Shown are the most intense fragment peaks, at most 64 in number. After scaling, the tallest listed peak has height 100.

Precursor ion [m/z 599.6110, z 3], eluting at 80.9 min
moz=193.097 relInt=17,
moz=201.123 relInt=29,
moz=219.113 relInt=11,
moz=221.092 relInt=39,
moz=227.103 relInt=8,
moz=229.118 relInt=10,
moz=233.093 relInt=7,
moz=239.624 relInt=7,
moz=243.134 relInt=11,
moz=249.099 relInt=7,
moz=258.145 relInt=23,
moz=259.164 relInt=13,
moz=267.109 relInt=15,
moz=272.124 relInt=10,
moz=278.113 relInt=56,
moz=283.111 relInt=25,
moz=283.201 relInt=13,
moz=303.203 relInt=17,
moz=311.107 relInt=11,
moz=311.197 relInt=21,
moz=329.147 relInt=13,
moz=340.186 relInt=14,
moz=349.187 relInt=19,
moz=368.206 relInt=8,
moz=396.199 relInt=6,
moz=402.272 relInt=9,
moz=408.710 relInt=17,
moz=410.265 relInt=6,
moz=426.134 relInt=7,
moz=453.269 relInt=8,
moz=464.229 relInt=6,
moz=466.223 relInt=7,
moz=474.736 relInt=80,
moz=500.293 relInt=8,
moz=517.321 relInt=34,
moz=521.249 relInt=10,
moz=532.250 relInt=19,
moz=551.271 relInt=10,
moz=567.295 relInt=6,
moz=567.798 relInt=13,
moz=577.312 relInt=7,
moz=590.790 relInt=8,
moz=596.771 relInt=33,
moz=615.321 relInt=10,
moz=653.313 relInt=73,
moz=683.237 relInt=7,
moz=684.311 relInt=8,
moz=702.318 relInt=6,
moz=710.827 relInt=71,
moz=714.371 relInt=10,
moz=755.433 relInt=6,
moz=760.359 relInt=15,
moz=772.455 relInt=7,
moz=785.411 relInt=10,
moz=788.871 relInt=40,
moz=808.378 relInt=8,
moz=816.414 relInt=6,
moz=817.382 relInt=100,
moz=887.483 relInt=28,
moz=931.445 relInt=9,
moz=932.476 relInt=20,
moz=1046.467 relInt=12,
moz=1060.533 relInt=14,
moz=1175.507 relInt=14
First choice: YGGVDIEDNW(+15.99)DSVRR
Assignment confidence: favoured, 75%
Observed mass: 1795.811 Da
Fragment assignments: a2 = 193.097, internal-DI-CO = 201.123, b2 = 221.092, internal-DI = 229.118, internal-IE = 243.134, y4++ = 259.164, internal-GVD = 272.124, b3 = 278.113, internal-GGVD = 329.147, y6-H2O++ = 408.710, y7-NH3++ = 466.223, y7++ = 474.736, y4-NH3 = 500.293, y4 = 517.321, y8++ = 532.250, y9++ = 596.771, y5-NH3 = 615.321, y10++ = 653.313, y11-NH3++ = 702.318, y11++ = 710.827, y12++ = 760.359, y13++ = 788.871, y14-H2O++ = 808.378, y6-H2O = 816.414, y14++ = 817.382, y7-NH3 = 931.445, y8-NH3 = 1046.467, y9-NH3 = 1175.507

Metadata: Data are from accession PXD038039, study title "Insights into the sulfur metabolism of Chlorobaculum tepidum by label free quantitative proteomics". In terms of species, the sample is from Chlorobaculum tepidum TLS. Conditions of this sample: material: whole cell lysate; time: 20 hours post incubation. Proteins were proteolysed with trypsin. Note that fragmentation was by HCD.